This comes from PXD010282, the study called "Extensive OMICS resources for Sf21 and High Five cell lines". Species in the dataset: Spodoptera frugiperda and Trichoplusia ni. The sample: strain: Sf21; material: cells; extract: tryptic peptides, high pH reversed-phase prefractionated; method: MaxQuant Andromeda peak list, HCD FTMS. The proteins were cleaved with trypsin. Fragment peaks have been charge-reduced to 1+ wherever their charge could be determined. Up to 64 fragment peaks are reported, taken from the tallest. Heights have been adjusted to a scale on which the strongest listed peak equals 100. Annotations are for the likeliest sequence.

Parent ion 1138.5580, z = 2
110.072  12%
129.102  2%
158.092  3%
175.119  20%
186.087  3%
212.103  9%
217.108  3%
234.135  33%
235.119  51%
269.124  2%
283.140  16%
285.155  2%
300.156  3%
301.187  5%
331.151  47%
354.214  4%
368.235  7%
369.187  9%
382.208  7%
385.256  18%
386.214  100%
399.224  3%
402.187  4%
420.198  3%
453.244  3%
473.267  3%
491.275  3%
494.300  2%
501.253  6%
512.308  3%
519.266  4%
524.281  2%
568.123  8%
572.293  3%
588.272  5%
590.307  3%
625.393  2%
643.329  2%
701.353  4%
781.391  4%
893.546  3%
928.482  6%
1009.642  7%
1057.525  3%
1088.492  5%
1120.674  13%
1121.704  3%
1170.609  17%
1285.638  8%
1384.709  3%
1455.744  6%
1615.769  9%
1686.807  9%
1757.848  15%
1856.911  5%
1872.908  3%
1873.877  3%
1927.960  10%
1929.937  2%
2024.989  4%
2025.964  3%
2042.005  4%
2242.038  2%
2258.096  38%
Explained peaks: 110.072 is H immonium, 158.092 is y1-NH3, 175.119 is y1, 186.087 is internal NA, 212.103 is internal PN, 217.108 is b2-H2O, 235.119 is b2, 283.140 is internal PNA, 285.155 is internal NAV, 331.151 is b3-H2O, 369.187 is y3-NH3, 382.208 is internal PNAV, 386.214 is y3, 399.224 is internal AVDL, 402.187 is b4-H2O, 420.198 is b4, 453.244 is internal PNAVA, 491.275 is a5, 501.253 is b5-H2O, 519.266 is b5, 524.281 is internal PNAVAA, 572.293 is b6-H2O, 588.272 is y5, 590.307 is b6, 643.329 is y11^2+, 701.353 is y6, 928.482 is y8, 1057.525 is y9, 1088.492 is b11-H2O, 1170.609 is y10, 1285.638 is y11, 1384.709 is y12, 1455.744 is y13, 1615.769 is y14, 1686.807 is y15, 1757.848 is y16, 1856.911 is y17, 1873.877 is b18-NH3, 1927.960 is y18, 2042.005 is y19
Hits:
1. HPNAVAAC(+57.02)AVDLENLISDPNR - very high, 99%
Modified residues: carbamidomethylation on C8 | Chemical formula: C95H154N30O33S | Monoisotopic mass: 2275.1015 Da | Precursor mass error: -0.0 ppm | Neutral mass: 2275.101 Da | Residues the ladder does not order: H1-P2, N14-L15, S17-D18, P19-N20